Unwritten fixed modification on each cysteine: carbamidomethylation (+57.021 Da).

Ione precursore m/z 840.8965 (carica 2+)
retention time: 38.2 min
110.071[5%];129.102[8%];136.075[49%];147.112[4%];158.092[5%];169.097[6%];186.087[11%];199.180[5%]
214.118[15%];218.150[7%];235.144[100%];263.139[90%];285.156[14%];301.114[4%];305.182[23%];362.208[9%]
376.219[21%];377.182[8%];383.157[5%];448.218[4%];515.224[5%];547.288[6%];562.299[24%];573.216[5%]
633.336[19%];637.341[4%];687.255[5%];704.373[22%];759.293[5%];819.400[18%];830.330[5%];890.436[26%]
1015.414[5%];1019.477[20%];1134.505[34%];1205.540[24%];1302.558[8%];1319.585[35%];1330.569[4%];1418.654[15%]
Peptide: VYVNADEADAAWASAK
Probability: 0.99
Modifications: none
Molecular formula: C74H109N19O26
Calculated mass: 1679.7791 Da
Explained intensity: 91%
Bond coverage: 14 of 15
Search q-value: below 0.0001
Residues whose order the peaks leave open: V1-Y2
Ion assignments:
110.071[5%] = unassigned;129.102[8%] = y1-H2O;136.075[49%] = imm Y;147.112[4%] = y1;158.092[5%] = internal NA-CO;169.097[6%] = unassigned;186.087[11%] = internal NA;199.180[5%] = unassigned
214.118[15%] = internal VN;218.150[7%] = y2;235.144[100%] = a2;263.139[90%] = b2;285.156[14%] = internal VNA;301.114[4%] = internal NAD;305.182[23%] = y3;362.208[9%] = b3
376.219[21%] = y4;377.182[8%] = internal YVN;383.157[5%] = unassigned;448.218[4%] = internal YVNA;515.224[5%] = unassigned;547.288[6%] = b5;562.299[24%] = y5;573.216[5%] = unassigned
633.336[19%] = y6;637.341[4%] = unassigned;687.255[5%] = unassigned;704.373[22%] = y7;759.293[5%] = unassigned;819.400[18%] = y8;830.330[5%] = unassigned;890.436[26%] = y9
1015.414[5%] = unassigned;1019.477[20%] = y10;1134.505[34%] = y11;1205.540[24%] = y12;1302.558[8%] = y13-NH3;1319.585[35%] = y13;1330.569[4%] = unassigned;1418.654[15%] = y14

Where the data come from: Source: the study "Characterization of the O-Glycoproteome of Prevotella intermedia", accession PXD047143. In terms of species, the sample is from Prevotella intermedia ATCC 25611 = DSM 20706. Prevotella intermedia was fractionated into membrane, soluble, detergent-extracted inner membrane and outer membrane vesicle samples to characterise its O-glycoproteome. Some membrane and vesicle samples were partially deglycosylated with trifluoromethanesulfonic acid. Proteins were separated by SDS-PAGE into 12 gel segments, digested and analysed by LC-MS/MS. Experimental condition: strain: ATCC 25611. The protease here was trypsin. Instrument | Orbitrap Fusion Lumos.